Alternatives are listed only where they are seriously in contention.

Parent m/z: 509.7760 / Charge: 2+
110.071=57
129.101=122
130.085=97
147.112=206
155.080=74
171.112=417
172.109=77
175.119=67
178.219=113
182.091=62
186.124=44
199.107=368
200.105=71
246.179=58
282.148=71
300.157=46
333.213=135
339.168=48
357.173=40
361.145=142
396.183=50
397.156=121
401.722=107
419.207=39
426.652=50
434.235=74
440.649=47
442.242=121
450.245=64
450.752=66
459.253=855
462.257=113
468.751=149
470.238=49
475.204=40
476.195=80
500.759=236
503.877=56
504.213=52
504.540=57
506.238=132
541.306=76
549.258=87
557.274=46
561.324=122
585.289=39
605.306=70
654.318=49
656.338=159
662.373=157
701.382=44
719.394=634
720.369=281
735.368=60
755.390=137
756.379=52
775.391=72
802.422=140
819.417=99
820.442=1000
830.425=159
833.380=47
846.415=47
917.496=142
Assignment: TPTGTVESVK
Chance of being right: 99%
Modifications: none | Calculated monoisotopic mass: 1017.5342 Da | Mass error: +3.1 ppm | Explained intensity: 57% | Backbone bonds with an ion: 9 of 9 | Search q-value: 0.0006 | From protein: Uncharacterized protein (I4F81_004963, A0ACC3BXF7) | Residues: 99-108 | Precursor neutral mass: 1017.537 Da | Stretches of unproven order: none
Peak labels: y1-H2O = 129.101; y1-NH3 = 130.085; y1 = 147.112; a2 = 171.112; b2 = 199.107; y2 = 246.179; b3-H2O = 282.148; b3 = 300.157; y3 = 333.213; b4-H2O = 339.168; b4 = 357.173; y8-H2O(2+) = 401.722; y9-H2O(2+) = 450.245; y9(2+) = 459.253; y4 = 462.257; y5 = 561.324; internal-PTGTVE = 585.289; y6 = 662.373; y7-H2O = 701.382; y7 = 719.394; y8 = 820.442; y9 = 917.496

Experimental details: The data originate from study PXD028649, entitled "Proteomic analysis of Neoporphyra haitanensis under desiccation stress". Species sampled: Pyropia haitanensis. Sample conditions: material: thalli; treatment: hydrated (control). Proteins were digested with trypsin. Acquired on Orbitrap Fusion Lumos with HCD.